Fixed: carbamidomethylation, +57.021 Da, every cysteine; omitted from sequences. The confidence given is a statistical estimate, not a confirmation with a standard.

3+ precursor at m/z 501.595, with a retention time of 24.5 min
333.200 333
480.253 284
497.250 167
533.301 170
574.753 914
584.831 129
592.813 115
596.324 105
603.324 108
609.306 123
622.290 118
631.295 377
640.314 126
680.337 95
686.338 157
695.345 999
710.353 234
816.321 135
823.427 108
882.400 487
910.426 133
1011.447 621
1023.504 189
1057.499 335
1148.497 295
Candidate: IKLHEGDTEFWK (confidence 99%)
Formula: C70H103N17O20
Calculated monoisotopic mass: 1501.7565 Da
Intensity explained: 70%
Backbone bonds with an ion: 8 of 11
Measured neutral mass: 1501.763 Da
Residues the ladder does not order: G6-D7, F10-K12
Assigned peaks:
y11^2+ 695.345
y9^2+ 574.753
y8 1011.447
y7 882.400
y10^2+ 631.295
y9 1148.497
y3 480.253
y5 710.353
b9 1023.504
y11-H2O^2+ 686.338
y4 609.306
y10-H2O^2+ 622.290

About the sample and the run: Derived from Arabidopsis thaliana. Experimental condition: material: rosette leaf, StrepTactin affinity eluate. The protein sample was treated with trypsin for digestion. Measurements were performed with Q Exactive as the instrument.